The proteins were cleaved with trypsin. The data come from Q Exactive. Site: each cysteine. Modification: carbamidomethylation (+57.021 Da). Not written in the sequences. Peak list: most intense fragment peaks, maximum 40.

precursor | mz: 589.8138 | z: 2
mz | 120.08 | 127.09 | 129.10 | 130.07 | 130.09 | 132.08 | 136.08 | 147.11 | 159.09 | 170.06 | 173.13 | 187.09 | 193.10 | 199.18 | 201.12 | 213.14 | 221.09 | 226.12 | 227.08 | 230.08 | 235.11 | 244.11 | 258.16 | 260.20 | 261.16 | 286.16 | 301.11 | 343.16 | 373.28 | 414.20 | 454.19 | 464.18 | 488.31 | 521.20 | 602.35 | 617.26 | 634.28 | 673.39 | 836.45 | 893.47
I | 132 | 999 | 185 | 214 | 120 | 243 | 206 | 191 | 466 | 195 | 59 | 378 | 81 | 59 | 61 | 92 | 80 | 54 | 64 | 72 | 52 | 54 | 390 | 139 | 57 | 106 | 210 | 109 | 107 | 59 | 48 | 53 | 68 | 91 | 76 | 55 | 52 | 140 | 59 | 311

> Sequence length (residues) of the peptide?
Residue count: 10.

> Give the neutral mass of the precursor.
The value is 1177.613 Da, the product of (m/z − 1.00728) and 2.

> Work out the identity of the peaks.
129.10 → y1-H2O
130.09 → y1-NH3
136.08 → immonium Y
147.11 → y1
159.09 → immonium W
258.16 → a2
260.20 → y2
286.16 → b2
301.11 → int AND
343.16 → int NDL
373.28 → y3
414.20 → int ANDL
464.18 → int YAND
488.31 → y4
602.35 → y5
673.39 → y6
836.45 → y7
893.47 → y8

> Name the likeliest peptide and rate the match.
VWGYANDLLK (prob. 0.98)

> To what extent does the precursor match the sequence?
From the calculated m/z, 589.8139, an error of -0.1 ppm follows.